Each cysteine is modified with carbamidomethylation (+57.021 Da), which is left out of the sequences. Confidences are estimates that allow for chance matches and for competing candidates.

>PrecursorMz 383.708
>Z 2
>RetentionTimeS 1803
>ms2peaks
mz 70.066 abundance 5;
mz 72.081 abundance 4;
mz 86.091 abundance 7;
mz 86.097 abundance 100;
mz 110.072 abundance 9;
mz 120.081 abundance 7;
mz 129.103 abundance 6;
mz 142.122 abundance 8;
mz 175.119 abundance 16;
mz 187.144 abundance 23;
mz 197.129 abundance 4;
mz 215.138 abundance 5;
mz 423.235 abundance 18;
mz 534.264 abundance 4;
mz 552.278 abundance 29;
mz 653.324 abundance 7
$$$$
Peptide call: LTYAGNK
Conf.: fairly high
Mods: none
Monoisotopic mass: 765.4021 Da
Backbone bonds with an ion: 2 of 6
Order taken from the database: Y3-K7
Matched peaks: 552.278 y5+, 653.324 y6+, 215.138 b2+, 129.103 y1-H2O+, 197.129 b2-H2O+, 187.144 a2+, 86.097 immonium L/I

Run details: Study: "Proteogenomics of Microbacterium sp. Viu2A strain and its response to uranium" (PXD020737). The specimen is from Microbacterium sp. The sample: strain: Viu2A. Protease used: trypsin. Mass spectrometer: Q Exactive HF.